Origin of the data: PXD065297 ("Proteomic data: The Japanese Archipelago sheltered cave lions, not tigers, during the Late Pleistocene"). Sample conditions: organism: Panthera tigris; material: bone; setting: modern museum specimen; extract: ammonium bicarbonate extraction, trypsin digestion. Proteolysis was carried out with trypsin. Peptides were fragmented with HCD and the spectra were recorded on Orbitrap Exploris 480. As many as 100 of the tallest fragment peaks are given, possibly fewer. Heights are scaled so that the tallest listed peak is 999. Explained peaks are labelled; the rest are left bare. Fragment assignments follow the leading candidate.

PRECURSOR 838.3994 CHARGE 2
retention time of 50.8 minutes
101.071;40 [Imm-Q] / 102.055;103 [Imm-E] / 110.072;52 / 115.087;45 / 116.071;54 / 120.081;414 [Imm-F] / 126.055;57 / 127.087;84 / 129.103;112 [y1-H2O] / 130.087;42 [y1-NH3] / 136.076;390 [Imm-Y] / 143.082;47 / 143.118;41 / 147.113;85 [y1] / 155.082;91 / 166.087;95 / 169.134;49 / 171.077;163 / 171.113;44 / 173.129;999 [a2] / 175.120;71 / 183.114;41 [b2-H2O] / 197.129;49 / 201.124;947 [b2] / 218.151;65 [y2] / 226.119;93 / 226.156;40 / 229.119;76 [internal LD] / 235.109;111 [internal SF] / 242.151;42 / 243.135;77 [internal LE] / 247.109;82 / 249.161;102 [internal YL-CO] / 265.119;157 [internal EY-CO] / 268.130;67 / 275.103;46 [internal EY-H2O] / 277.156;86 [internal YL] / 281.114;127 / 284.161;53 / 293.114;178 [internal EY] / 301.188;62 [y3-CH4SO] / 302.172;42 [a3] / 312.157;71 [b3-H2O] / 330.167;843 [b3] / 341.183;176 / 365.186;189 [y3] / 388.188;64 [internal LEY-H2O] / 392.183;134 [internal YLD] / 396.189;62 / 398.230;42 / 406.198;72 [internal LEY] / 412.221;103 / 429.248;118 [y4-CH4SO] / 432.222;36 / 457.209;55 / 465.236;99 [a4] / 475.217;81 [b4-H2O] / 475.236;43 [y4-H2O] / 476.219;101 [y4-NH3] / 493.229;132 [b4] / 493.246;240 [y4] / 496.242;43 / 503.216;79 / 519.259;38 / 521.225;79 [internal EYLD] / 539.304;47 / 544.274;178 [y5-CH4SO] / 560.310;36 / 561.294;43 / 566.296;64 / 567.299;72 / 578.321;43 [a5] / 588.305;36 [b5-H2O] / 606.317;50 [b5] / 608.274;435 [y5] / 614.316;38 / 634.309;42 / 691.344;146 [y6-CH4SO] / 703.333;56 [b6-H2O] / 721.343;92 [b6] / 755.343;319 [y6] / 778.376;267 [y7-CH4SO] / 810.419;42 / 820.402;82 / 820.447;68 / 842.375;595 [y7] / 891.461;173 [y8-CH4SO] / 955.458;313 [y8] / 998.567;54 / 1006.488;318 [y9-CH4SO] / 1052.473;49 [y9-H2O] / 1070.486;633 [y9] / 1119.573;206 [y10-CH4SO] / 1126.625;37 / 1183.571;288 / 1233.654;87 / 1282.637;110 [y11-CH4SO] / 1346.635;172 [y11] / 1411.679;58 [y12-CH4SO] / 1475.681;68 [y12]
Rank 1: SLEYLDLSFN(deam)QM(ox)AK
Confidence: 99%
Error: +1.9 ppm
Explained intensity: 78%
Bond coverage: 12 of 13
Protein match: Lumican (LUM, A0A8C8WNA7)